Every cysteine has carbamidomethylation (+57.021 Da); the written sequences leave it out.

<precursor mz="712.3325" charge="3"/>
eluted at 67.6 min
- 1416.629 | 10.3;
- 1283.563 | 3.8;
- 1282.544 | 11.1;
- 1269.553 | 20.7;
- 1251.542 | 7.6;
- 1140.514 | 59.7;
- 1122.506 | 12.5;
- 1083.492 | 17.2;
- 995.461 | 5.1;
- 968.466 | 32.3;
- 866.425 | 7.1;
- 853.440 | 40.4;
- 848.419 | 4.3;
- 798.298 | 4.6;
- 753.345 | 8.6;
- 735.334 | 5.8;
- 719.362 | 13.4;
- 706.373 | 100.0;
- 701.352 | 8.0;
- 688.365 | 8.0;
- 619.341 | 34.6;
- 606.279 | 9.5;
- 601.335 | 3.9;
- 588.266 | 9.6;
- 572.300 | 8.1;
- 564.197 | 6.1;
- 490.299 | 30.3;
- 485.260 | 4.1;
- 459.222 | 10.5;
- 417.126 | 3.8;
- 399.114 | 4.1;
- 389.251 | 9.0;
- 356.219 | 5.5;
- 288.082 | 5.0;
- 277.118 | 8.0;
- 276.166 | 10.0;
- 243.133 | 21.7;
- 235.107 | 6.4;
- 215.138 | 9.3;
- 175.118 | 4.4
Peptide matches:
1. IEIESFFEGDDFSETLTR [99%]
Molecular formula: C95H139N21O35; Error: +0.7 ppm; Share of listed intensity explained: 88%; Cleavages seen: 15 of 17; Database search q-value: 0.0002; From protein: Endoplasmic reticulum chaperone BiP (Hsc70-3, P29844); Residues: 307-324
Fragment annotation:
y(1)	175.118
y(2)	276.166
y(3)	389.251
y(4)	490.299
y(5)	619.341
y(6)	706.373
y(7)	853.440
y(8)	968.466
y(9)	1083.492
y(10)	1140.514
y(11)	1269.553
y(12)	1416.629
b(2)	243.133
b(3)	356.219
b(4)	485.260
b(6)	719.362
b(7)	866.425
b(8)	995.461
b(11)	1282.544
y(5)-18	601.335
y(6)-18	688.365
y(10)-18	1122.506
y(11)-18	1251.542
b(6)-18	701.352
b(7)-18	848.419
a(2)	215.138
internal-SF	235.107
internal-FE	277.118
internal-GDD	288.082
internal-EGDD	417.126

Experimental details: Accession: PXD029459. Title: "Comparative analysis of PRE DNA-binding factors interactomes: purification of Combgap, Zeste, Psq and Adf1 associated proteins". The origin of the sample is Drosophila melanogaster. Experimental condition: strain: S2 cells; material: nuclear extract; extract: immunoprecipitation eluate. The peptides result from digestion with trypsin. Data acquired on Orbitrap Fusion Lumos.